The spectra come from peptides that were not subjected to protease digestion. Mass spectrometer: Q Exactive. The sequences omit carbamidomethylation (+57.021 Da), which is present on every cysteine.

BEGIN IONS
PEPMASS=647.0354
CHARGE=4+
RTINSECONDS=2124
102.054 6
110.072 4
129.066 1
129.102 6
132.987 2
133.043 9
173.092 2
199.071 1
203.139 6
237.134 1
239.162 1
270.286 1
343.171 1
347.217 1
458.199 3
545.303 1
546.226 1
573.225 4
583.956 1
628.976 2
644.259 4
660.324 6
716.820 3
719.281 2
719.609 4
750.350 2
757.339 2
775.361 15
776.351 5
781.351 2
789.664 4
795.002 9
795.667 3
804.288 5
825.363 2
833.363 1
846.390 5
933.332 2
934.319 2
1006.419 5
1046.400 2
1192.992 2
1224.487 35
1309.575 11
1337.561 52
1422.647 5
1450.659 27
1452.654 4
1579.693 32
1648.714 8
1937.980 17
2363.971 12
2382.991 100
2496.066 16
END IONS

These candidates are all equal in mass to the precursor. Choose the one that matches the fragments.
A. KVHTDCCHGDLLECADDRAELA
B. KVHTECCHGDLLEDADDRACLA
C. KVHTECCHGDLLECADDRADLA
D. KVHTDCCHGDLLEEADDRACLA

The answer is C. Matching b and y ions: 4 for A, 10 for B, 14 for C and 4 for D.

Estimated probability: 99%
Fragment annotation:
m/z 102.054: imm. E
m/z 110.072: imm. H
m/z 133.043: imm. C(cam)
m/z 203.139: y(2)
m/z 237.134: int(VH)
m/z 343.171: int(DRA)
m/z 347.217: b(3)-H2O
m/z 458.199: b(7)(2+)
m/z 545.303: y(5)
m/z 546.226: b(9)-H2O(2+)
m/z 660.324: y(6)
m/z 716.820: b(12)-H2O(2+)
m/z 757.339: y(7)-H2O
m/z 775.361: y(7)
m/z 781.351: b(13)-H2O(2+)
m/z 795.002: b(20)(3+)
m/z 846.390: y(8)
m/z 1006.419: y(9)
m/z 1224.487: b(10)
m/z 1309.575: a(11)
m/z 1337.561: b(11)
m/z 1450.659: b(12)
m/z 1579.693: b(13)
m/z 2382.991: b(20)
m/z 2496.066: b(21)